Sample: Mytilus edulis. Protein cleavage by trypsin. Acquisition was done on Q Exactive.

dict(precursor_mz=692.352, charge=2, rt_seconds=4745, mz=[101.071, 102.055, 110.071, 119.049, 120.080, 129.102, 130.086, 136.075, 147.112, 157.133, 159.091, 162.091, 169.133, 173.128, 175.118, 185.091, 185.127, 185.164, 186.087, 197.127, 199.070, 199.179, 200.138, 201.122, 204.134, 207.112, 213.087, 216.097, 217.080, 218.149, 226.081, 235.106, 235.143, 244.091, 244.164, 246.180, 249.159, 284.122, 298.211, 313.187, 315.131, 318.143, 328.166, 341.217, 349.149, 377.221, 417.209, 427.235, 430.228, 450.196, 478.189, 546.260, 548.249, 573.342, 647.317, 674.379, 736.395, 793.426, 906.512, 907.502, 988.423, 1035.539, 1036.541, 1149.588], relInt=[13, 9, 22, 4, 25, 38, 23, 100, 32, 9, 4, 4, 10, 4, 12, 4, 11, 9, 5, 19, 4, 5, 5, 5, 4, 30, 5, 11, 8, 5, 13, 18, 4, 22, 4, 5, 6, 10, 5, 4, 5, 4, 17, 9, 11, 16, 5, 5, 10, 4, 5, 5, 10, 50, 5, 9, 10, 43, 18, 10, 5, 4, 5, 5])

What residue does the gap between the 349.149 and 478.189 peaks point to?
Subtraction gives 129.040, which matches the residue mass of glutamate (E) (129.043).

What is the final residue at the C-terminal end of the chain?
Lysine, symbol K.

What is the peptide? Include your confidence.
YANEIGYPVMVK - 0.99

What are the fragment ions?
147.112: y1 +K | 246.180: y2 +V | 377.221: y3 +M | 573.342: y5 +PV | 736.395: y6 +Y | 793.426: y7 +G | 906.512: y8 +I | 1035.539: y9 +E | 1149.588: y10 +N | 235.106: b2 +YA | 349.149: b3 +N | 478.189: b4 +E | 129.102: y1-H2O | 130.086: y1-NH3 | 207.112: a2 | 450.196: a4 | 169.133: internal PV-CO | 186.087: internal AN | 197.127: internal PV | 216.097: internal NE-CO | 226.081: internal NE-H2O | 244.091: internal NE | 318.143: internal GYP | 328.166: internal PVM | 417.209: internal GYPV | 427.235: internal PVMV | 102.055: imm(E) | 136.075: imm(Y)